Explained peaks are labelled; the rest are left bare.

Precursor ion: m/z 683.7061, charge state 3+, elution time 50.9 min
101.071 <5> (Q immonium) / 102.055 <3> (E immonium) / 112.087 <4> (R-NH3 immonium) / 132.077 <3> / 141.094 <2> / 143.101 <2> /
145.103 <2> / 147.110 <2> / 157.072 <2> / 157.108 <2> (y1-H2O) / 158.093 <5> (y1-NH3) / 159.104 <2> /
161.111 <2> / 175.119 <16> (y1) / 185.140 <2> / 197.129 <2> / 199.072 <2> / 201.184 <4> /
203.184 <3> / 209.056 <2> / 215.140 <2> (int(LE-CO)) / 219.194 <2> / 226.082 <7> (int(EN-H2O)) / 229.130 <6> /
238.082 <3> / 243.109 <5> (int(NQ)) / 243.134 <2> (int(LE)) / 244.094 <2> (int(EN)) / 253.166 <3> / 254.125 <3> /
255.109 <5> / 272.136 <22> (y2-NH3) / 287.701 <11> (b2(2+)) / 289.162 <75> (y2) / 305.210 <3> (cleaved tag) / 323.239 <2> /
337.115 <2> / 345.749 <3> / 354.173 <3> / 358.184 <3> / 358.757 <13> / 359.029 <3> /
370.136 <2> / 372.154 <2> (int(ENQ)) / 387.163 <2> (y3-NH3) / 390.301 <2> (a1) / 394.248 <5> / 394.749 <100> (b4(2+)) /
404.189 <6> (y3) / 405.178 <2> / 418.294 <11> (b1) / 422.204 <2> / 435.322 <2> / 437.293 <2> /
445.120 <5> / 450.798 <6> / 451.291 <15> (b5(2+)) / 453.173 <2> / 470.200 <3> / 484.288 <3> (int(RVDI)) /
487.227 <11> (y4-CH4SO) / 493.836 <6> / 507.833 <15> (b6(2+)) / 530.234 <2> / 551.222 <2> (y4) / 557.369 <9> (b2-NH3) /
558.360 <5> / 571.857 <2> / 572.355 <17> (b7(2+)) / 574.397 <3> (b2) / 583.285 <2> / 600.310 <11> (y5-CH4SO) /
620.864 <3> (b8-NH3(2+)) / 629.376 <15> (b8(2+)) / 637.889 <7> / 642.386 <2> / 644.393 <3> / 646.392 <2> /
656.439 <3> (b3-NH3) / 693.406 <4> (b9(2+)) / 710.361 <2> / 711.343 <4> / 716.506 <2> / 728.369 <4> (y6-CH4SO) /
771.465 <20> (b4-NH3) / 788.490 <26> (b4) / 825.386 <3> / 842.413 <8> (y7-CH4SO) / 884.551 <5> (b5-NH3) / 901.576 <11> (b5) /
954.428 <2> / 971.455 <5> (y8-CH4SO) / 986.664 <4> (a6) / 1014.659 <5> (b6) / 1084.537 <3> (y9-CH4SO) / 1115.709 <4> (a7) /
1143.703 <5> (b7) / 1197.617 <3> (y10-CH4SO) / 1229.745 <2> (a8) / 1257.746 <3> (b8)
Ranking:
#1 (+304.21)-IRVDILENQLM(+15.99)DNR - secure, 99%
PTMs: an iTRAQ 8-plex tag on the N-terminus and oxidation on M11; Matched intensity: 77%; Bond coverage: 12 of 13; Neutral mass: 2048.096 Da; Order not shown by the fragments: V3-D4

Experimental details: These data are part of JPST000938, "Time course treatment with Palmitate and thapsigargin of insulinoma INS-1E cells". The sample material stems from Rattus rattus. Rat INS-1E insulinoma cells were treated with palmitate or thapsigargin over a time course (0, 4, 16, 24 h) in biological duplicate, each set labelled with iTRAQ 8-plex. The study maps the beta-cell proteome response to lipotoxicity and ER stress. Recorded for this sample: material: INS-1E insulinoma cells; strain: INS-1E. Cleaved with trypsin. MS/MS on LTQ Orbitrap Velos, fragmentation by HCD.